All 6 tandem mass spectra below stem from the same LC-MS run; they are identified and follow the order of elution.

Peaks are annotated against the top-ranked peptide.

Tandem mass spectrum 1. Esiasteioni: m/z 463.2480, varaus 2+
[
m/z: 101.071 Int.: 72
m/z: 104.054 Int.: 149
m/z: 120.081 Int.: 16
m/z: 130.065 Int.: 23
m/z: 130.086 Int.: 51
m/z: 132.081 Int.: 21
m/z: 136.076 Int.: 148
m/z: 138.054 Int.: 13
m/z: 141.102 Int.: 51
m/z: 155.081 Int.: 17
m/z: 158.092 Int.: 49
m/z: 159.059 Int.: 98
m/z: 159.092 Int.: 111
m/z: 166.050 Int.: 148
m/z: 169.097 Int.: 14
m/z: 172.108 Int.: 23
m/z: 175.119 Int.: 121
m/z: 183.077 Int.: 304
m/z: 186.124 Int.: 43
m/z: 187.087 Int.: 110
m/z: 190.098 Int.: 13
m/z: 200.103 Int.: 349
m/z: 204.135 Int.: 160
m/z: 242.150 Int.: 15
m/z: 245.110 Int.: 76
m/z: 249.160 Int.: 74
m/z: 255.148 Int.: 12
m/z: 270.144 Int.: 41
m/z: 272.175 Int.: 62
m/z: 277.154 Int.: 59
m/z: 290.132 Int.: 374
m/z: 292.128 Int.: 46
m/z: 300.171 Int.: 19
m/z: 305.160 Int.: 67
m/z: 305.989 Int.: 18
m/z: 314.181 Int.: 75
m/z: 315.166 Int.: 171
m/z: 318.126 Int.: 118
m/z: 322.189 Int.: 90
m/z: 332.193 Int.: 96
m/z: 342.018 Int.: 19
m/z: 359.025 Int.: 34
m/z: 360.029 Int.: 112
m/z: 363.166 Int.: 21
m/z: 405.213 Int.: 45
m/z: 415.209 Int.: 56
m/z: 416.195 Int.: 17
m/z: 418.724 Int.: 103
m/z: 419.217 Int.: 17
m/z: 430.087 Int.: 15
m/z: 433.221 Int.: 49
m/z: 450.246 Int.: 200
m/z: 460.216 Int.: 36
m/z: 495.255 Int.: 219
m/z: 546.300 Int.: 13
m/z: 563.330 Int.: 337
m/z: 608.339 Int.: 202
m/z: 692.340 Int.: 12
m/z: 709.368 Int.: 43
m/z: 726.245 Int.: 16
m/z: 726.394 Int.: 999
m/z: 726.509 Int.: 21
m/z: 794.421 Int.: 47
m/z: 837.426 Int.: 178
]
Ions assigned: [(175.119, "y1 +R"), (322.189, "y2 +F"), (450.246, "y3 +Q"), (563.330, "y4 +L"), (726.394, "y5 +Y"), (200.103, "b2 +AQ"), (363.166, "b3 +Y"), (158.092, "y1-17"), (305.160, "y2-17"), (433.221, "y3-17"), (546.300, "y4-17"), (709.368, "y5-17"), (837.426, "y6-17"), (419.217, "y6-17(2+)"), (183.077, "b2-17"), (172.108, "a2"), (242.150, "internal LQ"), (249.160, "internal YL-28"), (277.154, "internal YL"), (292.128, "internal QY"), (405.213, "internal QYL"), (101.071, "Q immonium"), (120.081, "F immonium"), (136.076, "Y immonium")]
Peptide matches:
- AQYLQFR | high
Bonds covered: 5 of 6
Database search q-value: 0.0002

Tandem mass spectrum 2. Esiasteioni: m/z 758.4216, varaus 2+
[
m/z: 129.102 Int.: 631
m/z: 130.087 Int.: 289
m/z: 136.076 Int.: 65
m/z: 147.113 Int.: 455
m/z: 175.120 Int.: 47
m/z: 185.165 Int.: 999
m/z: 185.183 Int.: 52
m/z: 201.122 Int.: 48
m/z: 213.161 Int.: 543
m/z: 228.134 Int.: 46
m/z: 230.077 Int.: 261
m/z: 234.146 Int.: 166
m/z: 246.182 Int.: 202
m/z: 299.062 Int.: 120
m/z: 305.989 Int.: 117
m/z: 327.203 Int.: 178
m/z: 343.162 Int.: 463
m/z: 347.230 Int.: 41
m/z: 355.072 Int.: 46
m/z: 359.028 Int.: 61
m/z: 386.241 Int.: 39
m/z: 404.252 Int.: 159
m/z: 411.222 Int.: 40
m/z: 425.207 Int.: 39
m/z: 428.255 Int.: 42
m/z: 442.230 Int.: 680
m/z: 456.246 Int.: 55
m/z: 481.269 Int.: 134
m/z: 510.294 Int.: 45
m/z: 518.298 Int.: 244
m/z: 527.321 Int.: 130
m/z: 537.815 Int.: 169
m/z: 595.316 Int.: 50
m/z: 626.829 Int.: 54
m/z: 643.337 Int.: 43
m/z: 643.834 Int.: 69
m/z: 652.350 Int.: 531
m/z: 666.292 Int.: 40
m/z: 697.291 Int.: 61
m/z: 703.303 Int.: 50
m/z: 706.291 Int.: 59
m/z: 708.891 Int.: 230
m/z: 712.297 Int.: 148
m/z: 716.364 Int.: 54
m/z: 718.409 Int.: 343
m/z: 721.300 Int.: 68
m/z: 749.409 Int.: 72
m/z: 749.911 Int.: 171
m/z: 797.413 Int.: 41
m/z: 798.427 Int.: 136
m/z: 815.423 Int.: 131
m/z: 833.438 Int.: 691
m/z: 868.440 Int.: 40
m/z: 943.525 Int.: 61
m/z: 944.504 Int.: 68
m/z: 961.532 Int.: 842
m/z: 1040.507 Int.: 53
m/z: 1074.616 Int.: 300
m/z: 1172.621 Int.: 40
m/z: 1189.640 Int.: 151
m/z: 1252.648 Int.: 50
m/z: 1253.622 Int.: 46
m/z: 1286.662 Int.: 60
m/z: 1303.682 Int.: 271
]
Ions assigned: [(147.113, "y1 +K"), (246.182, "y2 +V"), (347.230, "y3 +T"), (404.252, "y4 +G"), (518.298, "y5 +N"), (718.409, "y7 +SI"), (833.438, "y8 +D"), (961.532, "y9 +K"), (481.269, "y9(2+)"), (1074.616, "y10 +I"), (537.815, "y10(2+)"), (1189.640, "y11 +D"), (1303.682, "y12 +N"), (652.350, "y12(2+)"), (708.891, "y13(2+) +L"), (213.161, "b2 +VL"), (327.203, "b3 +N"), (442.230, "b4 +D"), (798.427, "b7 +IKD"), (129.102, "y1-18"), (130.087, "y1-17"), (386.241, "y4-18"), (815.423, "y8-18"), (943.525, "y9-18"), (944.504, "y9-17"), (1172.621, "y11-17"), (1286.662, "y12-17"), (643.337, "y12-18(2+)"), (643.834, "y12-17(2+)"), (425.207, "b4-17"), (868.440, "b8-17"), (1252.648, "b12-18"), (626.829, "b12-18(2+)"), (185.165, "a2"), (749.409, "p-18(2+)"), (749.911, "p-17(2+)"), (201.122, "internal SI"), (228.134, "internal LN"), (230.077, "internal ND"), (343.162, "internal LND"), (456.246, "internal LNDI")]
Peptide matches:
- VLNDIKDSINGTVK | high
Bonds covered: 12 of 13
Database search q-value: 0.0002

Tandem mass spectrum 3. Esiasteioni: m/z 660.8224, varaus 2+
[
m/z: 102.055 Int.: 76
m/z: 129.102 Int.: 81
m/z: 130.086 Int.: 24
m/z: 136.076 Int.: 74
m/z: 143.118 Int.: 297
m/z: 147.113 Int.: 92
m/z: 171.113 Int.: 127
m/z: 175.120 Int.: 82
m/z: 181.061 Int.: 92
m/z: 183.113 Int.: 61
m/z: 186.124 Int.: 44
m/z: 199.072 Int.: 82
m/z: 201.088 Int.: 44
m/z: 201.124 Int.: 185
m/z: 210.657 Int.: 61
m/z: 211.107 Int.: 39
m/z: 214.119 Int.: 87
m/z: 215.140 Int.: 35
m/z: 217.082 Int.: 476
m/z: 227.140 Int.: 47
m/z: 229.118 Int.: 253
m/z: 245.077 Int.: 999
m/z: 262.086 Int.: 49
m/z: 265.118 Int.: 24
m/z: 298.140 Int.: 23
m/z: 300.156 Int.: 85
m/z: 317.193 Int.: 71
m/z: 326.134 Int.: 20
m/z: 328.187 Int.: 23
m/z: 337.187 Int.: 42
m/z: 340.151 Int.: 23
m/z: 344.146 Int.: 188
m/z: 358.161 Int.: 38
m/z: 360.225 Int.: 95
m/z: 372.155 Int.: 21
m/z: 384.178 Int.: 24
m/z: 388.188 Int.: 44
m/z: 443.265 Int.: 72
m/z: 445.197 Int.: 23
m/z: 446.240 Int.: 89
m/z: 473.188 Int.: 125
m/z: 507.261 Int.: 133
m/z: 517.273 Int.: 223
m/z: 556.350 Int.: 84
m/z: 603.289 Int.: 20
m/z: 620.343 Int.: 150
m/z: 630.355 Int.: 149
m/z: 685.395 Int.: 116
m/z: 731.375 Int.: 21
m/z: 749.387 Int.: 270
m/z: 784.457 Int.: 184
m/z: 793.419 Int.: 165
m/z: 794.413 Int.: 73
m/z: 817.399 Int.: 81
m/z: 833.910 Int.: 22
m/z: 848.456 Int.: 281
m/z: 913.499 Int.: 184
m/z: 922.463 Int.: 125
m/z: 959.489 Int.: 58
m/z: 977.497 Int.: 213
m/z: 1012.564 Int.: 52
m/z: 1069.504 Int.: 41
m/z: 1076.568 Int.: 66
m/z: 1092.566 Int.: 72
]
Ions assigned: [(147.113, "y1 +K"), (360.225, "y3 +NV"), (507.261, "y4 +M(ox)"), (620.343, "y5 +I"), (749.387, "y6 +E"), (848.456, "y7 +V"), (977.497, "y8 +E"), (1076.568, "y9 +V"), (245.077, "b2 +DE"), (344.146, "b3 +V"), (473.188, "b4 +E"), (129.102, "y1-18"), (130.086, "y1-17"), (443.265, "y4-64"), (556.350, "y5-64"), (731.375, "y6-18"), (784.457, "y7-64"), (913.499, "y8-64"), (959.489, "y8-18"), (1012.564, "y9-64"), (326.134, "b3-18"), (217.082, "a2"), (445.197, "a4"), (186.124, "internal NV-28"), (201.124, "internal EV-28"), (211.107, "internal EV-18"), (214.119, "internal NV"), (229.118, "internal EV"), (262.086, "internal M(ox)N"), (328.187, "internal VEV"), (340.151, "internal EVE-18"), (358.161, "internal EVE"), (102.055, "E immonium")]
Peptide matches:
- DEVEVEIM(ox)NVK | high
Bonds covered: 8 of 10
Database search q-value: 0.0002

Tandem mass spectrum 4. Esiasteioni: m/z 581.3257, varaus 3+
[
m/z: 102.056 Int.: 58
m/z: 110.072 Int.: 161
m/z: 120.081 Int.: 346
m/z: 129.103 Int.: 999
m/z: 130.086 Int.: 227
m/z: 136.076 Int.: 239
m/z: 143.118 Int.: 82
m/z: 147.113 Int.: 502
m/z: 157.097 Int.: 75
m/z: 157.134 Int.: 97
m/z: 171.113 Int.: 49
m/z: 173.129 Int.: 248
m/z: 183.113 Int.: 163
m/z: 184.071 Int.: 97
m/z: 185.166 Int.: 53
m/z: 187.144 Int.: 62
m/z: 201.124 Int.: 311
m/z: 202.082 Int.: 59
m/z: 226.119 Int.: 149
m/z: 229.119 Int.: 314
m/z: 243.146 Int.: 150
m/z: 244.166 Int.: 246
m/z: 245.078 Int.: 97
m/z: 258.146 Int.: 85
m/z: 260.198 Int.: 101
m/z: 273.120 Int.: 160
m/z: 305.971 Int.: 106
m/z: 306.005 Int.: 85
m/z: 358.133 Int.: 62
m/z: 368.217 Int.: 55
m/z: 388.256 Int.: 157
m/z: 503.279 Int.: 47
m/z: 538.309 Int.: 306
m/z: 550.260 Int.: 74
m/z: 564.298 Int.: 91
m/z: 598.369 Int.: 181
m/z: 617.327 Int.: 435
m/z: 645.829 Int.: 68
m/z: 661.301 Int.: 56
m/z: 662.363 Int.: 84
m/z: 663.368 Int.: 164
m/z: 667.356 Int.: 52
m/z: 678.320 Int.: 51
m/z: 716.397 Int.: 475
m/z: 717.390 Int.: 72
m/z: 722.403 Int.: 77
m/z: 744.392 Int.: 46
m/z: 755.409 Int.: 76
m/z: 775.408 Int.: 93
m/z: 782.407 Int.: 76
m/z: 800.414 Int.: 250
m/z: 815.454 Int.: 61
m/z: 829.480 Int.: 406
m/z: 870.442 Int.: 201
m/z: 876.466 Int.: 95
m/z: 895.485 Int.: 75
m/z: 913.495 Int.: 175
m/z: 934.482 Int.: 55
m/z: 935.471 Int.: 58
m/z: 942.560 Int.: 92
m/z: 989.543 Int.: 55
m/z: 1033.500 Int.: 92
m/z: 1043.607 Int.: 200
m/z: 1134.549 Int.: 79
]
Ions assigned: [(147.113, "y1 +K"), (260.198, "y2 +I"), (388.256, "y4 +GA"), (503.279, "y5 +D"), (617.327, "y6 +N"), (716.397, "y7 +V"), (829.480, "y8 +I"), (942.560, "y9 +I"), (1043.607, "y10 +T"), (229.119, "b2 +LD"), (800.414, "b7"), (913.495, "b8 +I"), (129.103, "y1-18"), (130.086, "y1-17"), (782.407, "b7-18"), (895.485, "b8-18"), (201.124, "a2"), (102.056, "E immonium")]
Peptide matches:
- LDEVNKTIIVNDGAIK | high
Bonds covered: 10 of 15
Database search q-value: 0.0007

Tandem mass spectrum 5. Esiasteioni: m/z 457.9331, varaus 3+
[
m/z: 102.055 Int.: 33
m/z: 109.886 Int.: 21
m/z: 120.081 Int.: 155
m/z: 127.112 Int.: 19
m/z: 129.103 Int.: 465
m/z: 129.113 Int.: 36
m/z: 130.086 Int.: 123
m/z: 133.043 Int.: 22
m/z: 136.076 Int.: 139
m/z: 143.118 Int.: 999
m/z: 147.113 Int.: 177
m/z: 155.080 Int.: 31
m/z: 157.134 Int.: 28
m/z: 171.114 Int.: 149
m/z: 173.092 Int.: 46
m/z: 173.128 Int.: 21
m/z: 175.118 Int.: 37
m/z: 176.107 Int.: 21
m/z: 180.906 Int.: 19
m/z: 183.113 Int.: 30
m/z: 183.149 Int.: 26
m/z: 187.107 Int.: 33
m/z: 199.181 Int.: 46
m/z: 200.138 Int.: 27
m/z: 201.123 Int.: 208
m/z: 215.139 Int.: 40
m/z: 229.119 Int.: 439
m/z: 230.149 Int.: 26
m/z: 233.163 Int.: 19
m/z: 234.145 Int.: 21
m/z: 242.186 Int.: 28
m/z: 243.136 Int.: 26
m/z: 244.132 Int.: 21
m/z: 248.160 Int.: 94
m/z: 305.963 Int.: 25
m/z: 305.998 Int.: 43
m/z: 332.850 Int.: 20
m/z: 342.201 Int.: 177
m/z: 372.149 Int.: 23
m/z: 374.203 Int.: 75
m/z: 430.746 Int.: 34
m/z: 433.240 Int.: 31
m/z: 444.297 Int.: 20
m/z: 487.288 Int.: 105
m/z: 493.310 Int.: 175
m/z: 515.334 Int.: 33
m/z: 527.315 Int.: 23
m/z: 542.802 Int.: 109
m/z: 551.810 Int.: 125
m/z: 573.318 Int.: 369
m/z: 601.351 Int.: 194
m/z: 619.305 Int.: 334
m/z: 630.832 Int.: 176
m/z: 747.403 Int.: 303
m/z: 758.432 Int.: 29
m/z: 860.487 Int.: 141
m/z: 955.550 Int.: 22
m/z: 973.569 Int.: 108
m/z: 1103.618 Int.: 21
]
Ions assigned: [(147.113, "y1 +K"), (248.160, "y2 +T"), (433.240, "y4 +NA"), (619.305, "y6 +GE"), (747.403, "y7 +K"), (374.203, "y7(2+)"), (860.487, "y8 +L"), (430.746, "y8(2+)"), (973.569, "y9 +L"), (487.288, "y9(2+)"), (551.810, "y10(2+) +E"), (601.351, "y11(2+) +V"), (171.114, "b2 +GI"), (129.103, "y1-18"), (130.086, "y1-17"), (230.149, "y2-18"), (955.550, "y9-18"), (542.802, "y10-18(2+)"), (143.118, "a2"), (242.186, "a3"), (155.080, "internal AT-18"), (173.092, "internal AT"), (201.123, "internal VE-28"), (215.139, "internal EL-28"), (229.119, "internal VE"), (243.136, "internal EL"), (342.201, "internal IVE"), (102.055, "E immonium")]
Peptide matches:
- GIVELLKGENATK | high
Bonds covered: 9 of 12
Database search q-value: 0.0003

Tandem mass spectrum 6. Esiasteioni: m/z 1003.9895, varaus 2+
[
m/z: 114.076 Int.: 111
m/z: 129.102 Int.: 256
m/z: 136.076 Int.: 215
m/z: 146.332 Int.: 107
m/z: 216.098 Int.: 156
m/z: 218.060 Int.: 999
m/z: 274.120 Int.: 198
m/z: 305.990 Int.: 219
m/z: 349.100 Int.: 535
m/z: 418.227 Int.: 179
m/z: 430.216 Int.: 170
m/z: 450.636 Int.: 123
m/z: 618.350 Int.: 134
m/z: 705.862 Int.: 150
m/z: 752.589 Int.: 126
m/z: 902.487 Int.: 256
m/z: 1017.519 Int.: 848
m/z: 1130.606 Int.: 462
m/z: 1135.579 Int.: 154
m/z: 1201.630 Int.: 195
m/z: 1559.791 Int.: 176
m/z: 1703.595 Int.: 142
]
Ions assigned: [(418.227, "y4"), (618.350, "y6 +SL"), (902.487, "y9 +NAV"), (1017.519, "y10 +D"), (1130.606, "y11 +I"), (1201.630, "y12 +A"), (1559.791, "y16"), (218.060, "b2 +GC(cam)"), (349.100, "b3 +M"), (129.102, "y1-18")]
Peptide matches:
- GC(cam)MVGGPFAIDNAVSLEAAK | fairly high
Bonds covered: 9 of 19
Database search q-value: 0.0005

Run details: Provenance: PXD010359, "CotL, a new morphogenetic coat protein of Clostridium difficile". The material is from Clostridioides difficile 630. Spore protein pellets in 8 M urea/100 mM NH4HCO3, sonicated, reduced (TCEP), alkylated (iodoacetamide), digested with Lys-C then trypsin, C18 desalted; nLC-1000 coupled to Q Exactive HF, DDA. Experimental condition: strain: 630; material: spores; extract: total spore proteins, urea 8 M. Proteins were cut into peptides with trypsin. Instrument used: Q Exactive HF. Fragmentation used: HCD.